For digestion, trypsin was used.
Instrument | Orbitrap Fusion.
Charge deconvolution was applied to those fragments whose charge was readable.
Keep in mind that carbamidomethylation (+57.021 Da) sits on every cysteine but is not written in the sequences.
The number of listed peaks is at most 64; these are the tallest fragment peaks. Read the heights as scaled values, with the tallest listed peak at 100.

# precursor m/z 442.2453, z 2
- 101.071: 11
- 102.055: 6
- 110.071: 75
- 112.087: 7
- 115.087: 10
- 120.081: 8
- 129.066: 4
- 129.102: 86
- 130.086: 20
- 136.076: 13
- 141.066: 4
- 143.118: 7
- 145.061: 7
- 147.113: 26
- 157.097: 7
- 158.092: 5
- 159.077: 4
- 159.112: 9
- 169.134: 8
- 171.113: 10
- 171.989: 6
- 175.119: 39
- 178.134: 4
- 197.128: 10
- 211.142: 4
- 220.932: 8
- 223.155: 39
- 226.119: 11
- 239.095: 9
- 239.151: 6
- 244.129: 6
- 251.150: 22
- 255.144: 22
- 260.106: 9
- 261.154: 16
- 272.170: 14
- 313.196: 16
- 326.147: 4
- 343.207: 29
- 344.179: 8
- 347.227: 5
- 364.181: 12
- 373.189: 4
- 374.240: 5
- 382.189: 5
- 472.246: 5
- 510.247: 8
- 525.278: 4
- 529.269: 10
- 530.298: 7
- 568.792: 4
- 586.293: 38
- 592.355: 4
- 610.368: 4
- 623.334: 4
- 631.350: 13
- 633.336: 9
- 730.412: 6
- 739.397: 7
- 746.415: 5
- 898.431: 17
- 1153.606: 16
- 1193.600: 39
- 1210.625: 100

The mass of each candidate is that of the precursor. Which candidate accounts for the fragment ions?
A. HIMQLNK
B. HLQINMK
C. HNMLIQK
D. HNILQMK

Option: A; peptide: HIMQLNK. How many b and y ions does each candidate match? 9 for A, 4 for B, 2 for C and 2 for D.

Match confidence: near certain, 99%
Labelled peaks:
y1-H2O 129.102
Imm-H 110.071
a2 223.155
y1 147.113
b2 251.150
y1-NH3 130.086
y2 261.154
b3-H2O 364.181
Imm-Q 101.071
y5 633.336
b4 510.247
y2-NH3 244.129
y3 374.240
b3 382.189
y6 746.415
IMQ internal 373.189
b5 623.334